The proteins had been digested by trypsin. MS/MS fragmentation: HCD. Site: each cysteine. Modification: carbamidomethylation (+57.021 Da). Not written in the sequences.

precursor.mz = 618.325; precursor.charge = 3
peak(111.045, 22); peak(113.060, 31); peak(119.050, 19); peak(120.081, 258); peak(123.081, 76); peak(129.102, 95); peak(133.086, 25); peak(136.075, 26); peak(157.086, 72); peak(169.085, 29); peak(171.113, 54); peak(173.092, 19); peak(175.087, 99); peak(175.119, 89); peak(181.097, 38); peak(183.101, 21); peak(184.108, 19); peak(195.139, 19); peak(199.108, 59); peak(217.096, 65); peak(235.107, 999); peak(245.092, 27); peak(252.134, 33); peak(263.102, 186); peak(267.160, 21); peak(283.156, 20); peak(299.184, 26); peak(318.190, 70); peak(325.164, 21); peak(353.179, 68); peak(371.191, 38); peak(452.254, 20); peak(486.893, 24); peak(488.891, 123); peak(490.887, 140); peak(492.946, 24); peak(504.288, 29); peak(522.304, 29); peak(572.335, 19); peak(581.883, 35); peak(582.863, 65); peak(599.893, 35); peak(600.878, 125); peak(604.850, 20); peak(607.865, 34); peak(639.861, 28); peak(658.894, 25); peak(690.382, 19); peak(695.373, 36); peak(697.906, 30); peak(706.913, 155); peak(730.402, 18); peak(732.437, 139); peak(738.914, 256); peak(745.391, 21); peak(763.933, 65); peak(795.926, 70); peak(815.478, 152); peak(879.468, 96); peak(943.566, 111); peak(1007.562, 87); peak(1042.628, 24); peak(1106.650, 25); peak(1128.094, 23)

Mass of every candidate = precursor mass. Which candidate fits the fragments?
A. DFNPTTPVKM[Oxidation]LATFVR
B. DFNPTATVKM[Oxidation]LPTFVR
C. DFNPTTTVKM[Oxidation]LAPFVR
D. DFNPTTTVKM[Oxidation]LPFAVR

Candidate B. How many b and y ions match? 7 for A, 12 for B, 6 for C and 6 for D.

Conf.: 0.99
Fragment matches: 120.08 [immonium F], 171.11 [int. PT-CO], 173.09 [int. TA], 175.12 [y1], 181.10 [int. PT-H2O], 199.11 [int. PT], 235.11 [a2], 245.09 [b2-H2O], 263.10 [b2], 371.19 [int. PTAT], 492.95 [y13 3+], 504.29 [y8 2+], 522.30 [y4], 607.87 [y11-CH4SO 2+], 639.86 [y11 2+], 690.38 [y12 2+], 706.91 [y13-CH4SO 2+], 730.40 [y13-NH3 2+], 732.44 [y6], 738.91 [y13 2+], 763.93 [y14-CH4SO 2+], 795.93 [y14 2+], 815.48 [y7-CH4SO], 879.47 [y7], 943.57 [y8-CH4SO], 1007.56 [y8], 1106.65 [y9]